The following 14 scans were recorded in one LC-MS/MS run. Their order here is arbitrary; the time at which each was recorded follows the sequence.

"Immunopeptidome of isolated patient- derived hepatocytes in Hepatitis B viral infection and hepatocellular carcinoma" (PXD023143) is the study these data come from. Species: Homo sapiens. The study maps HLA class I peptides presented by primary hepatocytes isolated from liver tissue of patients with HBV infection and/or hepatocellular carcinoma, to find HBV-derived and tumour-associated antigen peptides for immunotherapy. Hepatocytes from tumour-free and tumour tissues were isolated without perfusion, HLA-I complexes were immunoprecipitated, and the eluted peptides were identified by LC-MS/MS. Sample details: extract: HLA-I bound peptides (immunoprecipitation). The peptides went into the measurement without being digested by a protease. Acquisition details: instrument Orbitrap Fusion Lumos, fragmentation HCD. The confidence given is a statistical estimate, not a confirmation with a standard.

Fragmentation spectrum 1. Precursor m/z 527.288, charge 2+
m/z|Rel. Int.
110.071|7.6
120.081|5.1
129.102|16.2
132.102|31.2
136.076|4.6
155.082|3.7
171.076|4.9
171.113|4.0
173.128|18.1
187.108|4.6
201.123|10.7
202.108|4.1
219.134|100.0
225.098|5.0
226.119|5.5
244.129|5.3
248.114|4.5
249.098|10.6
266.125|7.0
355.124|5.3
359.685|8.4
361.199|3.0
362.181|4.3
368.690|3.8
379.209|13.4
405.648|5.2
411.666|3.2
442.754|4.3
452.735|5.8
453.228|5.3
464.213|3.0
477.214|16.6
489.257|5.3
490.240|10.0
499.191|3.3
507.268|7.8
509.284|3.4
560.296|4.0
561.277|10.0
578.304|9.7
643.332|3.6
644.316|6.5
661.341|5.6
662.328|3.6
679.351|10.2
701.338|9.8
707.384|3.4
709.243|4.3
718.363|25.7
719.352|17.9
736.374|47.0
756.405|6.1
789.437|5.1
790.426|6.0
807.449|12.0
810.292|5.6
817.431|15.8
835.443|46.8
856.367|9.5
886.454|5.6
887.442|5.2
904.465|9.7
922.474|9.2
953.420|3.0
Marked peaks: {"132.10": "y(1)", "219.13": "y(2)", "266.13": "b(2)", "379.21": "b(3)", "507.27": "b(4)", "578.30": "b(5)", "679.35": "b(6)", "736.37": "b(7)", "368.69": "b(7)++", "835.44": "b(8)", "922.47": "b(9)", "201.12": "y(2)-H2O", "248.11": "b(2)-H2O", "249.10": "b(2)-NH3", "361.20": "b(3)-H2O", "362.18": "b(3)-NH3", "489.26": "b(4)-H2O", "490.24": "b(4)-NH3", "560.30": "b(5)-H2O", "561.28": "b(5)-NH3", "661.34": "b(6)-H2O", "662.33": "b(6)-NH3", "718.36": "b(7)-H2O", "719.35": "b(7)-NH3", "359.69": "b(7)-H2O++", "817.43": "b(8)-H2O", "904.47": "b(9)-H2O", "452.74": "b(9)-H2O++", "453.23": "b(9)-NH3++", "807.45": "a(8)", "187.11": "internal-VS", "226.12": "internal-GVS-H2O", "244.13": "internal-GVS", "110.07": "immonium H"}
Plausible peptides:
1. QHLQATGVSL (0.99)
tR = 49.2 min

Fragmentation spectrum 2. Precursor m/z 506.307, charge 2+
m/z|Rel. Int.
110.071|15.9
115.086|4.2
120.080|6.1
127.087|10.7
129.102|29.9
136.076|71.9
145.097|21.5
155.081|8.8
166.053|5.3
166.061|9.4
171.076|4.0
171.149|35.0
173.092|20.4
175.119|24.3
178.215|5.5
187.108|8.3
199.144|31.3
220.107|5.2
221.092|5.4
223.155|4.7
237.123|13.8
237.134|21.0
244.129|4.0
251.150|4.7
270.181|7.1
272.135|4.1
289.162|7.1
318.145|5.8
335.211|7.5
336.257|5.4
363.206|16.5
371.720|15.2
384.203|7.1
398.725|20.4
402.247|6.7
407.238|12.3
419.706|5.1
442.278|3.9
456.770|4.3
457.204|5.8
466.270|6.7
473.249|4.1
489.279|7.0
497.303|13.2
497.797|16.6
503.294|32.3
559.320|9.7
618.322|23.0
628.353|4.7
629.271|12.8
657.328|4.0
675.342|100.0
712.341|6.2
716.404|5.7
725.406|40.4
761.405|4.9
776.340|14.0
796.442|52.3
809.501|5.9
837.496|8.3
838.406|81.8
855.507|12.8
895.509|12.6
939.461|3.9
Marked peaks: {"175.12": "y(1)", "489.28": "y(4)", "371.72": "y(6)++", "407.24": "y(7)++", "456.77": "y(8)++", "199.14": "b(2)", "270.18": "b(3)", "837.50": "b(8)", "628.35": "y(5)-NH3", "725.41": "y(6)-NH3", "363.21": "y(6)-NH3++", "796.44": "y(7)-NH3", "398.73": "y(7)-NH3++", "895.51": "y(8)-NH3", "171.15": "a(2)", "809.50": "a(8)", "497.30": "p-H2O++", "497.80": "p-NH3++"}
Plausible peptides:
1. VVAPRLNSR (0.98)
tR = 31.7 min

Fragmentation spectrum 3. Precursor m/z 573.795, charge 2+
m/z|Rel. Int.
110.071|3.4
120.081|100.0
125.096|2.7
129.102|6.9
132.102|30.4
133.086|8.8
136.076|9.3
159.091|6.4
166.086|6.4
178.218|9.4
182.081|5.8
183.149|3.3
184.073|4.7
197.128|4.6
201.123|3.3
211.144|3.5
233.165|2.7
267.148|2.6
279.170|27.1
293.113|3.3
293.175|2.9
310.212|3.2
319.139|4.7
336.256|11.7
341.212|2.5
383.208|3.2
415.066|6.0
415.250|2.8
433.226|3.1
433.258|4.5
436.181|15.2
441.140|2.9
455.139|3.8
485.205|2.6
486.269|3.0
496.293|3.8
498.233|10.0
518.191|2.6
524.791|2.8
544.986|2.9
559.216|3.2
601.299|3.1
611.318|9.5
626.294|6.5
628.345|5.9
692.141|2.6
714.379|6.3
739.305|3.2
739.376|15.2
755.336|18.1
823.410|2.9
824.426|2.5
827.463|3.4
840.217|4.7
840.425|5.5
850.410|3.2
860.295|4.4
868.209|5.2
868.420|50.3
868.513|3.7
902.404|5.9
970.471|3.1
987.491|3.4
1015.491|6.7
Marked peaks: {"132.10": "y(1)", "279.17": "y(2)", "211.14": "b(2)", "310.21": "b(3)", "496.29": "b(4)", "611.32": "b(5)", "739.38": "b(6)", "868.42": "b(7)", "1015.49": "b(8)", "850.41": "b(7)-H2O", "183.15": "a(2)", "840.43": "a(7)", "987.49": "a(8)", "197.13": "internal-PV", "383.21": "internal-PVW", "498.23": "internal-PVWD", "559.22": "internal-WDQE", "626.29": "internal-PVWDQ", "755.34": "internal-PVWDQE", "120.08": "immonium F", "159.09": "immonium W"}
Plausible peptides:
1. IPVWDQEFL (0.99)
tR = 92.9 min

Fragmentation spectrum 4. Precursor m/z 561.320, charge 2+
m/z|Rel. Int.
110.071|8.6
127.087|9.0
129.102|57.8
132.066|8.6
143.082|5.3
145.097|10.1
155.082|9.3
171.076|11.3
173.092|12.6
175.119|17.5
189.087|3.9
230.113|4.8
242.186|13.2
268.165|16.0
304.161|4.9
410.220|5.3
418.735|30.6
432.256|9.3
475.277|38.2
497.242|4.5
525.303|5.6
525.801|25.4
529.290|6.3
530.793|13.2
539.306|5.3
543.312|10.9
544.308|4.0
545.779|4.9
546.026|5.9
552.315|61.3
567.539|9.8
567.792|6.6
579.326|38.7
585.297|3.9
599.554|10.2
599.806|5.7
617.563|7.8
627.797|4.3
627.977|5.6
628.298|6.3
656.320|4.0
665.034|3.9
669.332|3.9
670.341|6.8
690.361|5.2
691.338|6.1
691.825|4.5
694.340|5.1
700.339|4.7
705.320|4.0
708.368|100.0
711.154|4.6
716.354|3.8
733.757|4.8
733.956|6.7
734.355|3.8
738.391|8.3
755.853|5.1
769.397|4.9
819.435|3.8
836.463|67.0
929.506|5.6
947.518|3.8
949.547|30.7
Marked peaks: {"175.12": "y(1)", "304.16": "y(2)", "432.26": "y(3)", "579.33": "y(4)", "708.37": "y(5)", "836.46": "y(6)", "418.74": "y(6)++", "949.55": "y(7)", "475.28": "y(7)++", "525.80": "y(8)++", "173.09": "b(2)", "543.31": "b(5)", "947.52": "b(8)", "690.36": "y(5)-H2O", "691.34": "y(5)-NH3", "819.44": "y(6)-NH3", "410.22": "y(6)-NH3++", "155.08": "b(2)-H2O", "268.17": "b(3)-H2O", "525.30": "b(5)-H2O", "929.51": "b(8)-H2O", "145.10": "a(2)", "552.32": "p-H2O++", "242.19": "internal-LK"}
Plausible peptides:
1. ATLKEFKER (0.99)
tR = 28.1 min

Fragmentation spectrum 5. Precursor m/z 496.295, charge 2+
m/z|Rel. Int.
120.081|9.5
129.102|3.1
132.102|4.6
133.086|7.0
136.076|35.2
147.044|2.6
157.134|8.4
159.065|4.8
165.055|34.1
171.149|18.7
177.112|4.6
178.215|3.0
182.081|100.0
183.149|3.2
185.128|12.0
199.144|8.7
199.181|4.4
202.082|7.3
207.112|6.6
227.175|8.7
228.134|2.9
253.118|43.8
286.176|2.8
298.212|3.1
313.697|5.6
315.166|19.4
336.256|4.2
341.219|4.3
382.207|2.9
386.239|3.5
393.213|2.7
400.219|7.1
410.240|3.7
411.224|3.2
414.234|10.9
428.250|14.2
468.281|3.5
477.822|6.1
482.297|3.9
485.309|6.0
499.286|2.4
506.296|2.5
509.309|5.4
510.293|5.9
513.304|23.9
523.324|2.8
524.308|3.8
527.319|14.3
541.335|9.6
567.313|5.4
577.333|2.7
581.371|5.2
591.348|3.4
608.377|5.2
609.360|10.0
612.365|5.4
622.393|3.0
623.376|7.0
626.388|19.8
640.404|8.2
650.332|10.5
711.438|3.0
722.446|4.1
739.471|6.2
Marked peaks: {"182.08": "y(1)", "253.12": "y(2)", "199.14": "b(2)", "286.18": "b(3)", "400.22": "b(4)", "513.30": "b(5)", "626.39": "b(6)", "739.47": "b(7)", "382.21": "b(4)-H2O", "608.38": "b(6)-H2O", "609.36": "b(6)-NH3", "722.45": "b(7)-NH3", "171.15": "a(2)", "485.31": "a(5)", "157.13": "internal-LA-CO", "185.13": "internal-LA", "199.18": "internal-IL-CO", "202.08": "internal-SN", "227.18": "internal-IL", "228.13": "internal-NI", "298.21": "internal-LLA", "315.17": "internal-SNI", "341.22": "internal-NIL", "414.23": "internal-VSNI", "428.25": "internal-SNIL", "136.08": "immonium Y"}
Plausible peptides:
1. VVSNILLAY (0.99)
tR = 83.1 min

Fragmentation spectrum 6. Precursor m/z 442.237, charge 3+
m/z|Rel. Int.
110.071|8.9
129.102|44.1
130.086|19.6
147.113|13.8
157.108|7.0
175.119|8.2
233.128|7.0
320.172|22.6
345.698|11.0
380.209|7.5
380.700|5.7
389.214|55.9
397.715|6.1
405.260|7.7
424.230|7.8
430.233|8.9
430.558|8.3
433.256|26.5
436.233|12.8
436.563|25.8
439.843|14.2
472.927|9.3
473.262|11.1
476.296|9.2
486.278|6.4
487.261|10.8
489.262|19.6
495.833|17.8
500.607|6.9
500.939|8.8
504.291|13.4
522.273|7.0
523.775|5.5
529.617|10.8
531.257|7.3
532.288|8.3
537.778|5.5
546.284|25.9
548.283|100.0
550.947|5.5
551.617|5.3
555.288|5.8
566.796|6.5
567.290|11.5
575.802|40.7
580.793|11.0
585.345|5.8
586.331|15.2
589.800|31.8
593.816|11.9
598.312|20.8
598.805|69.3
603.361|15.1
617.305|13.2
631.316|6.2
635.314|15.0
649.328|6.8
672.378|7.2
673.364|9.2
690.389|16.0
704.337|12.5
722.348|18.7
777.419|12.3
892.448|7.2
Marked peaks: {"147.11": "y(1)", "504.29": "y(4)", "603.36": "y(5)", "690.39": "y(6)", "345.70": "y(6)++", "777.42": "y(7)", "389.21": "y(7)++", "892.45": "y(8)", "320.17": "b(2)", "433.26": "b(3)", "548.28": "b(4)", "635.31": "b(5)", "722.35": "b(6)", "489.26": "b(8)++", "546.28": "b(9)++", "589.80": "b(10)++", "129.10": "y(1)-H2O", "130.09": "y(1)-NH3", "486.28": "y(4)-H2O", "487.26": "y(4)-NH3", "585.35": "y(5)-H2O", "586.33": "y(5)-NH3", "672.38": "y(6)-H2O", "673.36": "y(6)-NH3", "380.21": "y(7)-H2O++", "380.70": "y(7)-NH3++", "575.80": "y(10)-H2O++", "531.26": "b(4)-NH3", "617.31": "b(5)-H2O", "704.34": "b(6)-H2O", "580.79": "b(10)-H2O++", "405.26": "a(3)", "436.23": "p-H2O+++", "436.56": "p-NH3+++"}
Plausible peptides:
1. RYLDSSVRNSK (0.99)
tR = 23.4 min

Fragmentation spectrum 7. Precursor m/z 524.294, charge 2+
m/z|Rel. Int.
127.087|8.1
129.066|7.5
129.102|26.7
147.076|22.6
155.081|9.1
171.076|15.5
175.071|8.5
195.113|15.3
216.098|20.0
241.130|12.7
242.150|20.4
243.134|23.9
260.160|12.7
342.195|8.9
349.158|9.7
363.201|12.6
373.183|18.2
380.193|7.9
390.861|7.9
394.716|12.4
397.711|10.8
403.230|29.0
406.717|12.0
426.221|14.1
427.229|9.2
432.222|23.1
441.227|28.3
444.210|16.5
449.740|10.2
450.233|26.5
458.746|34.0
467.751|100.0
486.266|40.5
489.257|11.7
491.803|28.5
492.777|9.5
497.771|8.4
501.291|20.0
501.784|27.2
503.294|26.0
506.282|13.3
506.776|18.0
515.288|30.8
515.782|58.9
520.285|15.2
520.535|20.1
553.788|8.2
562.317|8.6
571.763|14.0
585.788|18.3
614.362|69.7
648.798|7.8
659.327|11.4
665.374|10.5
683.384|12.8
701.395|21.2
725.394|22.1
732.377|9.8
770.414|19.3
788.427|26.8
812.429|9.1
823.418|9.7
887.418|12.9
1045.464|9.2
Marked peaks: {"260.16": "y(2)", "562.32": "y(5)", "373.18": "b(3)", "486.27": "b(4)", "614.36": "b(5)", "701.40": "b(6)", "788.43": "b(7)", "394.72": "b(7)++", "458.75": "b(8)++", "242.15": "y(2)-H2O", "243.13": "y(2)-NH3", "241.13": "b(2)-NH3", "683.38": "b(6)-H2O", "342.20": "b(6)-H2O++", "770.41": "b(7)-H2O", "449.74": "b(8)-H2O++", "450.23": "b(8)-NH3++", "515.29": "p-H2O++", "515.78": "p-NH3++"}
Plausible peptides:
1. TRDLKSSQL (0.99)
tR = 28.9 min

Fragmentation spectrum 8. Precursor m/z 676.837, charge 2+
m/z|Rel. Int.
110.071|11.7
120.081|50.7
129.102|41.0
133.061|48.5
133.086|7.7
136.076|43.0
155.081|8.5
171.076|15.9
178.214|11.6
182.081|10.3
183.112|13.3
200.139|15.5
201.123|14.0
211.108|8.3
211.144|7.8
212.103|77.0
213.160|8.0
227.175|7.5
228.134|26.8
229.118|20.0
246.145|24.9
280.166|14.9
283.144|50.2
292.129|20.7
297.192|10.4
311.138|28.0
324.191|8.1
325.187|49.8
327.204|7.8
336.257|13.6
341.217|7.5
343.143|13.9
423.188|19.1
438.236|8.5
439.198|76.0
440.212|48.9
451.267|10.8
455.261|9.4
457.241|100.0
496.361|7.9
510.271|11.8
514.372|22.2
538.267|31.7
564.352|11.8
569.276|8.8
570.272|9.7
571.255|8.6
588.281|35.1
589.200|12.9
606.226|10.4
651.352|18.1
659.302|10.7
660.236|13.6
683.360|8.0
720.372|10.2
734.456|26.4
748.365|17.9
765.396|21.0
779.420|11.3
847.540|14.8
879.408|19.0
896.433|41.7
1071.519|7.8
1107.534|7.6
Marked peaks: {"133.06": "y(1)", "246.15": "y(2)", "457.24": "y(4)", "588.28": "y(5)", "311.14": "b(2)", "439.20": "b(3)", "538.27": "b(4)", "651.35": "b(5)", "765.40": "b(6)", "896.43": "b(7)", "1107.53": "b(9)", "228.13": "y(2)-H2O", "229.12": "y(2)-NH3", "440.21": "y(4)-NH3", "571.26": "y(5)-NH3", "748.37": "b(6)-NH3", "879.41": "b(7)-NH3", "283.14": "a(2)", "510.27": "a(4)", "212.10": "internal-PN", "213.16": "internal-VL", "292.13": "internal-YQ", "325.19": "internal-PNL", "327.20": "internal-VLN", "341.22": "internal-QVL", "343.14": "internal-NMP", "455.26": "internal-QVLN", "120.08": "immonium F", "136.08": "immonium Y"}
Plausible peptides:
1. FYQVLNMPNLN (0.99)
tR = 82.6 min

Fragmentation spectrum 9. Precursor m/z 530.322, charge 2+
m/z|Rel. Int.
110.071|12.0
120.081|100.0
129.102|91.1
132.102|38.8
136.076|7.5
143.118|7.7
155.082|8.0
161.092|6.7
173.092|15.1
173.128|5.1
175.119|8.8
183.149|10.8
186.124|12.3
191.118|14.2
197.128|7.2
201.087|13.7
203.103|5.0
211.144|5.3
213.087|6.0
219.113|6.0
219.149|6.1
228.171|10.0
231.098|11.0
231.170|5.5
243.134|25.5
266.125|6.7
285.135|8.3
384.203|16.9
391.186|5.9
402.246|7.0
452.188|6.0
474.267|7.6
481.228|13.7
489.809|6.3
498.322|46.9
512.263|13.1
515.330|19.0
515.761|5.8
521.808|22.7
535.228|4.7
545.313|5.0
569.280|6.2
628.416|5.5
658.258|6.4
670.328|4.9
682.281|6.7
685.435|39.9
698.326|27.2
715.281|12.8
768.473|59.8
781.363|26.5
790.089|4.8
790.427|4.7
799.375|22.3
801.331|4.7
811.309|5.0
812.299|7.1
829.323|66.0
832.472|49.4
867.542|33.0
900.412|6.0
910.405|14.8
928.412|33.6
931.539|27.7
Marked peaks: {"175.12": "y(1)", "402.25": "y(3)", "515.33": "y(4)", "628.42": "y(5)", "685.44": "y(6)", "832.47": "y(7)", "931.54": "y(8)", "228.17": "b(2)", "545.31": "b(5)", "768.47": "y(7)-CH4SO", "867.54": "y(8)-CH4SO", "211.14": "b(2)-NH3", "498.32": "p-CH4SO++", "521.81": "p-NH3++"}
Plausible peptides:
1. KVM(+15.99)GILINR (0.99)
tR = 41.4 min

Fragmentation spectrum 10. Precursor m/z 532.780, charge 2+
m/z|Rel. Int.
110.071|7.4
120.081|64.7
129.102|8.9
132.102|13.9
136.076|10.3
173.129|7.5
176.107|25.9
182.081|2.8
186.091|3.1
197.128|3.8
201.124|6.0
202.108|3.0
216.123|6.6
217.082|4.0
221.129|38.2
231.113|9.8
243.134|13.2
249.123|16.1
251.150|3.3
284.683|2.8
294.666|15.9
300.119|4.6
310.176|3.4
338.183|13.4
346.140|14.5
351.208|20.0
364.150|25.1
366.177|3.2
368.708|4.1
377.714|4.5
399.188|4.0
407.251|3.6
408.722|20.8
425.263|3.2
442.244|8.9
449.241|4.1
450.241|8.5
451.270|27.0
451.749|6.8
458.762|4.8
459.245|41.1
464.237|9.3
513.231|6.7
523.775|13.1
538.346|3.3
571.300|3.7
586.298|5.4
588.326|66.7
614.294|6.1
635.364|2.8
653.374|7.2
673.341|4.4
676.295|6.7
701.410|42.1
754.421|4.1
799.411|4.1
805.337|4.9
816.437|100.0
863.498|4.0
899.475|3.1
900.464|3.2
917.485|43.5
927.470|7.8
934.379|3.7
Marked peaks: {"182.08": "y(1)", "338.18": "y(2)", "451.27": "y(3)", "588.33": "y(4)", "294.67": "y(4)++", "701.41": "y(5)", "351.21": "y(5)++", "816.44": "y(6)", "408.72": "y(6)++", "917.49": "y(7)", "459.25": "y(7)++", "249.12": "b(2)", "364.15": "b(3)", "614.29": "b(5)", "442.24": "b(7)++", "571.30": "y(4)-NH3", "799.41": "y(6)-NH3", "899.48": "y(7)-H2O", "900.46": "y(7)-NH3", "450.24": "y(7)-H2O++", "231.11": "b(2)-H2O", "346.14": "b(3)-H2O", "221.13": "a(2)", "586.30": "a(5)", "523.78": "p-H2O++", "217.08": "internal-TD", "251.15": "internal-LH", "366.18": "internal-DLH", "407.25": "internal-HLR", "110.07": "immonium H", "120.08": "immonium F", "136.08": "immonium Y"}
Plausible peptides:
1. FTDLHLRY (0.99)
tR = 59.5 min

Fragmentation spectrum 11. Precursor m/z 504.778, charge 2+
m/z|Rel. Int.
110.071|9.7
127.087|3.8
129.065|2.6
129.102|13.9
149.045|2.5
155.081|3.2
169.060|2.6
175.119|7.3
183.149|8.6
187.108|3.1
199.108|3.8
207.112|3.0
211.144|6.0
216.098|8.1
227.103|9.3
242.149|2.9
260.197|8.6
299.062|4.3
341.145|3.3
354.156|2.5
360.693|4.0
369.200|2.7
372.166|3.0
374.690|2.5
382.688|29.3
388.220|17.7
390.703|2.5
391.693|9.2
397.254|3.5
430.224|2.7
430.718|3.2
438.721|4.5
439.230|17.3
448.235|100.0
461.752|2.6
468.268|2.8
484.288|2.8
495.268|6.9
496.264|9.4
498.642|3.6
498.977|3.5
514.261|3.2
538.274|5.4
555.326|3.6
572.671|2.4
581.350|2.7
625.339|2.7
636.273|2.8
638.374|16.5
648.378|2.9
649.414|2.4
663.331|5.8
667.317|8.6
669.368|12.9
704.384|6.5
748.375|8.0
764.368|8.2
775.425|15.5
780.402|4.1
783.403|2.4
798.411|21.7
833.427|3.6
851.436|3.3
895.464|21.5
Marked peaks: {"260.20": "y(2)", "397.25": "y(3)", "484.29": "y(4)", "555.33": "y(5)", "669.37": "y(6)", "798.41": "y(7)", "895.46": "y(8)", "448.24": "y(8)++", "211.14": "b(2)", "439.23": "b(8)++", "780.40": "y(7)-H2O", "390.70": "y(7)-H2O++", "430.22": "b(8)-H2O++", "430.72": "b(8)-NH3++", "183.15": "a(2)", "496.26": "p-NH3++", "199.11": "internal-PE-CO", "227.10": "internal-PE", "341.15": "internal-PEN", "636.27": "internal-PENASH", "110.07": "immonium H"}
Plausible peptides:
1. LPENASHKL (0.99)
tR = 29.3 min

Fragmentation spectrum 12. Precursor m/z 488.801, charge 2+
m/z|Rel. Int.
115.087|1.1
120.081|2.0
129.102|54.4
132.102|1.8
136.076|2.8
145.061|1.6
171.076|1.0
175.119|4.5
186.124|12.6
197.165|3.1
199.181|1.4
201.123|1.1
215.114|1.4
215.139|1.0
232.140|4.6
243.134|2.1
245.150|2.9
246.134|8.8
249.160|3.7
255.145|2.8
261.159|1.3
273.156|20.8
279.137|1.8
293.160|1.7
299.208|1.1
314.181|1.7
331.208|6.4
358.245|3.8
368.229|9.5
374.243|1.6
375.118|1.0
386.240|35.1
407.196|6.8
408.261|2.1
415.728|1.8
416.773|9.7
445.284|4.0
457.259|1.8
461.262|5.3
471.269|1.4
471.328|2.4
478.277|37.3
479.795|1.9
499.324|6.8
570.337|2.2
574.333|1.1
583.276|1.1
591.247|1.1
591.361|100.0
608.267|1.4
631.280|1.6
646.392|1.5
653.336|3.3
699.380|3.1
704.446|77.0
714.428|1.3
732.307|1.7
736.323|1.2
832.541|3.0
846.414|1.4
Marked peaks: {"175.12": "y(1)", "232.14": "y(2)", "331.21": "y(3)", "478.28": "y(4)", "591.36": "y(5)", "704.45": "y(6)", "832.54": "y(7)", "416.77": "y(7)++", "445.28": "y(8)++", "145.06": "b(2)", "273.16": "b(3)", "386.24": "b(4)", "499.32": "b(5)", "646.39": "b(6)", "215.11": "y(2)-NH3", "314.18": "y(3)-NH3", "574.33": "y(5)-NH3", "408.26": "y(7)-NH3++", "255.15": "b(3)-H2O", "368.23": "b(4)-H2O", "358.25": "a(4)", "471.33": "a(5)", "479.80": "p-H2O++", "186.12": "internal-GK", "261.16": "internal-IF", "299.21": "internal-GKI", "374.24": "internal-IIF", "120.08": "immonium F"}
Plausible peptides:
1. SGKIIFVGR (0.99)
tR = 44.5 min

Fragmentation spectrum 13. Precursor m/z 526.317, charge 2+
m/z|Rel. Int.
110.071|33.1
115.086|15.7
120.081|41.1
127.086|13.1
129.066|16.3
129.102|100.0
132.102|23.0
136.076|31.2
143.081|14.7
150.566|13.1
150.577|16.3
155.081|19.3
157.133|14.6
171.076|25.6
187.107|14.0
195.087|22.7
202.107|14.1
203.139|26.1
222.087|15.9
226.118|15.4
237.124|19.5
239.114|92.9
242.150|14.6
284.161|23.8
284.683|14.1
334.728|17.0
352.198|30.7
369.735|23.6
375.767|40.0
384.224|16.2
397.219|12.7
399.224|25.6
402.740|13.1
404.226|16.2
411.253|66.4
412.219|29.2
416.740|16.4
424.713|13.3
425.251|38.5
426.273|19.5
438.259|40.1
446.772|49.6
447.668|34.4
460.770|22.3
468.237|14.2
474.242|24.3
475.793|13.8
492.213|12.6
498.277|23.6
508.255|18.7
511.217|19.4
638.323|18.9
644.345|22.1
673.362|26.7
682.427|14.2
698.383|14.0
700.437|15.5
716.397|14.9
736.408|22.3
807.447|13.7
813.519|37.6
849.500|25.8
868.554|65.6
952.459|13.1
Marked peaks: {"132.10": "y(1)", "203.14": "y(2)", "700.44": "y(6)", "813.52": "y(7)", "475.79": "y(8)++", "239.11": "b(2)", "352.20": "b(3)", "736.41": "b(6)", "849.50": "b(7)", "425.25": "b(7)++", "460.77": "b(8)++", "426.27": "y(4)-H2O", "416.74": "b(7)-NH3++", "110.07": "immonium H"}
Plausible peptides:
1. THLKQQLAL (0.99)
tR = 42.5 min

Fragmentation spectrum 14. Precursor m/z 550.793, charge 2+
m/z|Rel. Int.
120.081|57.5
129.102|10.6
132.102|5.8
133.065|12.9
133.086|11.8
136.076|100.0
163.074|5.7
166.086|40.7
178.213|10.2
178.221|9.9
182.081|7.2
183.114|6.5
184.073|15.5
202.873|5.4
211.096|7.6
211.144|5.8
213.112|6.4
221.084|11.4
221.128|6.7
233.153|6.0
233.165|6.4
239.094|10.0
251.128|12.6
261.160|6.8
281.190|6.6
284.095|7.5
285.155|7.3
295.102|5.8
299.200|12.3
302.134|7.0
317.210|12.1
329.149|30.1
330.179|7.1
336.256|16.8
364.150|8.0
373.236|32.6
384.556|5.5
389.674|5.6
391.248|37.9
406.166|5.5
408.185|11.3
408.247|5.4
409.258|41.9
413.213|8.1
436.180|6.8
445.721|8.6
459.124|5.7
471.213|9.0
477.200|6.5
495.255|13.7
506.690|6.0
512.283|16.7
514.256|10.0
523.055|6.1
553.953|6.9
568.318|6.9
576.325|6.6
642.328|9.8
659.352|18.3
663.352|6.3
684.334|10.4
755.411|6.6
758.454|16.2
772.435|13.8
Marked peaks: {"166.09": "y(1)", "329.15": "y(2)", "285.16": "b(3)", "413.21": "b(4)", "512.28": "b(5)", "659.35": "b(6)", "772.44": "b(7)", "495.26": "b(5)-NH3", "642.33": "b(6)-NH3", "755.41": "b(7)-NH3", "120.08": "immonium F", "136.08": "immonium Y"}
Plausible peptides:
1. QVGQVFLYF (0.99)
tR = 96.8 min